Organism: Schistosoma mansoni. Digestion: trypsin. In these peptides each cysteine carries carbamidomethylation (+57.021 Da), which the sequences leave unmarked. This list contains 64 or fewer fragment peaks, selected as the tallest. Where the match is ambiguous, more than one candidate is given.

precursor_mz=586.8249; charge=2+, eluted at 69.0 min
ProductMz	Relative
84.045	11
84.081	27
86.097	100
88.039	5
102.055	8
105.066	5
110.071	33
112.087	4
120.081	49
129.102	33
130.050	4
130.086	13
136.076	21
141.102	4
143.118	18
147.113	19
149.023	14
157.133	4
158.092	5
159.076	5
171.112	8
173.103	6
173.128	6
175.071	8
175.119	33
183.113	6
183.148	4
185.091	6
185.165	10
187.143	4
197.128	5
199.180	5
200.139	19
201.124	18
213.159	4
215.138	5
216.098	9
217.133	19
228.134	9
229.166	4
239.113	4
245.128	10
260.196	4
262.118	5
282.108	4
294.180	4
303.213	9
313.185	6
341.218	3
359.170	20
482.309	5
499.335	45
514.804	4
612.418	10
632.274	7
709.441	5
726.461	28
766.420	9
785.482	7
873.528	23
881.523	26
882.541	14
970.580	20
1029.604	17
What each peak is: 175.12 is y1 +R | 303.21 is y2 +K | 499.34 is y4 +PV | 612.42 is y5 +I | 726.46 is y6 +N | 873.53 is y7 +F | 970.58 is y8 +P | 158.09 is y1-NH3 | 482.31 is y4-NH3 | 709.44 is y6-NH3 | 282.11 is b3-H2O | 88.04 is a1 | 175.07 is a2 | 185.09 is internal SP | 197.13 is internal PV | 200.14 is internal NI-CO | 217.13 is internal PF-CO | 228.13 is internal NI | 245.13 is internal PF | 262.12 is internal FN | 359.17 is internal PFN | 84.08 is imm. K-NH3 | 86.10 is imm. L/I | 112.09 is imm. R-NH3 | 120.08 is imm. F
Peptide: DSPFNIPVKR
How sure: 0.99
Next best: none close
Modified residues: none; Molecular formula: C53H85N15O15; Share of listed intensity explained: 55%; Protein match: LTD domain-containing protein (A0A5K4FFR4); Location: 414-423; Taxon: Schistosoma mansoni